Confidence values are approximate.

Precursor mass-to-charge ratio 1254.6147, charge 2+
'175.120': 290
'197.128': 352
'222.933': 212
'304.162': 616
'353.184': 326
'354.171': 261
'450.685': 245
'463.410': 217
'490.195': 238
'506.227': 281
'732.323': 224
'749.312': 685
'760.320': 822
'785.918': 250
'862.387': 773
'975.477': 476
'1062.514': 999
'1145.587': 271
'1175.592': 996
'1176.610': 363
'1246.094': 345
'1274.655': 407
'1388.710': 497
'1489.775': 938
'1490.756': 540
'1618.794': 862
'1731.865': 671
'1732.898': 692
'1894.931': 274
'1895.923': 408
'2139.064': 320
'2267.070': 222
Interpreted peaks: 175.120 (y1 +R), 304.162 (y2 +E), 506.227 (y4 +SD), 749.312 (y6 +NE), 862.387 (y7 +L), 975.477 (y8 +L), 1062.514 (y9 +S), 1175.592 (y10 +L), 1274.655 (y11 +V), 1388.710 (y12 +N), 1489.775 (y13 +T), 1618.794 (y14 +E), 1731.865 (y15 +L), 1894.931 (y16 +Y), 2267.070 (y19 +EEN), 353.184 (b3-H2O), 354.171 (b3-NH3), 760.320 (b6-NH3), 1246.094 (precursor-NH3^2), 1895.923 (y16 iso1)
Leading candidate: QIEENYLETNVLSLLNESDER (secure)
Modifications: none
Molecular formula: C106H170N28O42
Error: +4.8 ppm
Residues whose order the peaks leave open: Q1-I2, E3-N5, N16-E17, S18-D19

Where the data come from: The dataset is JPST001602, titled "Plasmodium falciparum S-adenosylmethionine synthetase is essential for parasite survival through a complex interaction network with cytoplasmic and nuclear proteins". Recorded for this sample: organism: Plasmodium falciparum; strain: NF54; extract: streptavidin pull-down of biotinylated proteins; method: nanoLC-MS/MS Orbitrap Exploris 480 DDA positive mode. Protein digestion was performed with trypsin. Fragmentation technique: HCD.